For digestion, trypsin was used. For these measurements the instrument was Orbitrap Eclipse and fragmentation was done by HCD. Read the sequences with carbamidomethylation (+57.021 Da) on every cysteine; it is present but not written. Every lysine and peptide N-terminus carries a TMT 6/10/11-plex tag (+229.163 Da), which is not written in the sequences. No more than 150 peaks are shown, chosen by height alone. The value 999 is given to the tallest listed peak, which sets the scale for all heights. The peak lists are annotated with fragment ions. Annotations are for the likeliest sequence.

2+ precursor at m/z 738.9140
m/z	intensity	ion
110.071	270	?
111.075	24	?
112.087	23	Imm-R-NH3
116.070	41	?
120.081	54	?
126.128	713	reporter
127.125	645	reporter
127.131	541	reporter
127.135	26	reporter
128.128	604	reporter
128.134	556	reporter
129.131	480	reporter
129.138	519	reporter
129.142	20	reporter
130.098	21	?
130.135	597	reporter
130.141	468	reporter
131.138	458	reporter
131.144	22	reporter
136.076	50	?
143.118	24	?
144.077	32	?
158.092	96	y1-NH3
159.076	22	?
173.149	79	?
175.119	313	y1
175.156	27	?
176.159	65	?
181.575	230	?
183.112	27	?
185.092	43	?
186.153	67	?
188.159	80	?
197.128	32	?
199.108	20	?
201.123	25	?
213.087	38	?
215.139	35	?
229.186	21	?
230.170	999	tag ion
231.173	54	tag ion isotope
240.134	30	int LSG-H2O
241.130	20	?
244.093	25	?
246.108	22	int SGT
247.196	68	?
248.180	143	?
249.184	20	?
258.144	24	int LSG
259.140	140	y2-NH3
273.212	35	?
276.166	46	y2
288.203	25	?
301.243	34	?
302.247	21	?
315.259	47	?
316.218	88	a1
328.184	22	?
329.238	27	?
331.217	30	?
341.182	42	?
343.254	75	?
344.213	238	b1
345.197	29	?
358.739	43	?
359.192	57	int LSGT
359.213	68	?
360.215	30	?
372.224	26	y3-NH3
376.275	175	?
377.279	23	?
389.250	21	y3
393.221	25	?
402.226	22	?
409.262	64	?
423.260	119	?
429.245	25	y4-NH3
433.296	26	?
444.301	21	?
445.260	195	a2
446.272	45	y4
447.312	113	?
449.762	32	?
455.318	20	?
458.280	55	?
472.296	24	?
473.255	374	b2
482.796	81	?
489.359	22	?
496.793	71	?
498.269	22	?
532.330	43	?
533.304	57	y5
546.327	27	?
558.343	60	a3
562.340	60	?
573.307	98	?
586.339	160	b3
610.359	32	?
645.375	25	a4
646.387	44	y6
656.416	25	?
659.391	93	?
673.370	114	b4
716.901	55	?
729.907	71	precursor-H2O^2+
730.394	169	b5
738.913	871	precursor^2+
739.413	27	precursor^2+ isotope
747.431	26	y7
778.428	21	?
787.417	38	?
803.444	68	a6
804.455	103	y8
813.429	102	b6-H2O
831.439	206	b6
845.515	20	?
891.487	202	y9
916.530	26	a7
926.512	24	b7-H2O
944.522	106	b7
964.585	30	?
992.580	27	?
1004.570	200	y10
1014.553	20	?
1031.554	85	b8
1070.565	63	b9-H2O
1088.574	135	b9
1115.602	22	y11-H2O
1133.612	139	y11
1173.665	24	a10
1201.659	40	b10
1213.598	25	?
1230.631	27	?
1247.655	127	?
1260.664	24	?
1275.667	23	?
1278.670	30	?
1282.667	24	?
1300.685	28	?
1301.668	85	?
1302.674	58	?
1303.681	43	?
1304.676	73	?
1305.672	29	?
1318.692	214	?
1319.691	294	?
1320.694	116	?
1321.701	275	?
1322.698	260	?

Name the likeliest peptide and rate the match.
NELSGTLSGLTR
P(correct): 99%

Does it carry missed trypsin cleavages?
No missed cleavages.

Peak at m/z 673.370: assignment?
At m/z 673.370: b4, corresponding to the first 4 residues (NELS), charge 1+.